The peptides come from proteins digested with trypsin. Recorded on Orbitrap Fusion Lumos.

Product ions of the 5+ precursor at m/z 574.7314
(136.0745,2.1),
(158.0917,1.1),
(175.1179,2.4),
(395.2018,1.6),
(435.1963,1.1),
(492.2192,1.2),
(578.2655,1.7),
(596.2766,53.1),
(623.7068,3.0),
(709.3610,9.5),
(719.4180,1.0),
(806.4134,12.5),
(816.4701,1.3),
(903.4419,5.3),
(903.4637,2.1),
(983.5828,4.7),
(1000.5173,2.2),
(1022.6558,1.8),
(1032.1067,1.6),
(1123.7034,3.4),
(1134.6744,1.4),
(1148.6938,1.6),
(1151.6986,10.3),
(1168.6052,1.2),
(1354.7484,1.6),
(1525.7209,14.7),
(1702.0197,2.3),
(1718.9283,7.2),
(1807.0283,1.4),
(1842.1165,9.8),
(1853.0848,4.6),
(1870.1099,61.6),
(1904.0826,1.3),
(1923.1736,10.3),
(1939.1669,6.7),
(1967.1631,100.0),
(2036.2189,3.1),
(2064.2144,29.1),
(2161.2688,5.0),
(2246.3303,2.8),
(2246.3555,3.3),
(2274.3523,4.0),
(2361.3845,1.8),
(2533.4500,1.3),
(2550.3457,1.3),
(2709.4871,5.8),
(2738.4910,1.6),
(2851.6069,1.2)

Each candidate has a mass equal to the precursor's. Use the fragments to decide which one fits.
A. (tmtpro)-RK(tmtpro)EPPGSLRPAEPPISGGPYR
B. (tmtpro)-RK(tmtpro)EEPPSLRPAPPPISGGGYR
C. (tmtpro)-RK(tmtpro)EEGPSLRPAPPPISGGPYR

Answer: B
The b and y ions that match come to 2 for A, 18 for B and 4 for C.

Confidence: 0.99
Peak assignments:
Y immonium	136.07
y1-NH3	158.09
y1	175.12
y3	395.20
y4-NH3	435.20
y5-NH3	492.22
y6-H2O	578.27
y6	596.28
y7	709.36
y8	806.41
y9	903.46
y10	1000.52
b3	1022.66
a4	1123.70
b4-NH3	1134.67
b4	1151.70
y12	1168.61
b9	1702.02
y17	1718.93
a11	1842.12
b11-NH3	1853.08
b11	1870.11
a12	1939.17
b12	1967.16
a13	2036.22
b13	2064.21
b14	2161.27
a15	2246.36
b15	2274.35
b16	2361.38